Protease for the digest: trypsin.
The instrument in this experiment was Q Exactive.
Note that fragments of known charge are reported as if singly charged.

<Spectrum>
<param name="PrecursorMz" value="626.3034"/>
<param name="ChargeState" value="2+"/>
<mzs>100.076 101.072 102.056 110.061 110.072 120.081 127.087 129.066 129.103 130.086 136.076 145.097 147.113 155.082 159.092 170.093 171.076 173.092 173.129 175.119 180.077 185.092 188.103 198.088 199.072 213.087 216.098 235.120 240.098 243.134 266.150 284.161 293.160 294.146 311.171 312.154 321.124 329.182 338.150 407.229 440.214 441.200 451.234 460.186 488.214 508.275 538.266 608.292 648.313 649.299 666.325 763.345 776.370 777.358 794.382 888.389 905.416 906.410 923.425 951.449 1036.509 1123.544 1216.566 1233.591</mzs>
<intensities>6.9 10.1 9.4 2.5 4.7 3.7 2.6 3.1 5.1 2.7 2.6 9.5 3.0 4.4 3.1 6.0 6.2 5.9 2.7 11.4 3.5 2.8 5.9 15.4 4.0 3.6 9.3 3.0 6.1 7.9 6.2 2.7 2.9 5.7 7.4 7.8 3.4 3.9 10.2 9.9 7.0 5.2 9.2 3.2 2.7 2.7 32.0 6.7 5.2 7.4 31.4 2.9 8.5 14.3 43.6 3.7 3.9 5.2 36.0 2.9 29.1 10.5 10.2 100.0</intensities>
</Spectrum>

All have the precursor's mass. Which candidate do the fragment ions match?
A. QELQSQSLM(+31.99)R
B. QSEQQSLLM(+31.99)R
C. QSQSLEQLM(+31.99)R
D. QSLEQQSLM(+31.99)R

The answer is QSLEQQSLM(+31.99)R, option D.

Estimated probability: 90%
Identified fragments:
m/z 794.382: y(6)
m/z 923.425: y(7)
m/z 538.266: y(4)
m/z 666.325: y(5)
m/z 1036.509: y(8)
m/z 198.088: b(2)-H2O
m/z 777.358: y(6)-NH3
m/z 175.119: y(1)
m/z 1123.544: y(9)
m/z 338.150: y(2)
m/z 101.072: a(1)
m/z 102.056: imm(E)
m/z 216.098: b(2)
m/z 451.234: y(3)
m/z 776.370: y(6)-H2O
m/z 243.134: LE internal
m/z 312.154: b(3)-NH3
m/z 311.171: b(3)-H2O
m/z 649.299: y(5)-NH3
m/z 440.214: b(4)-H2O
m/z 188.103: a(2)
m/z 441.200: b(4)-NH3
m/z 648.313: y(5)-H2O
m/z 199.072: b(2)-NH3
m/z 329.182: b(3)
m/z 905.416: y(7)-H2O
m/z 321.124: y(2)-NH3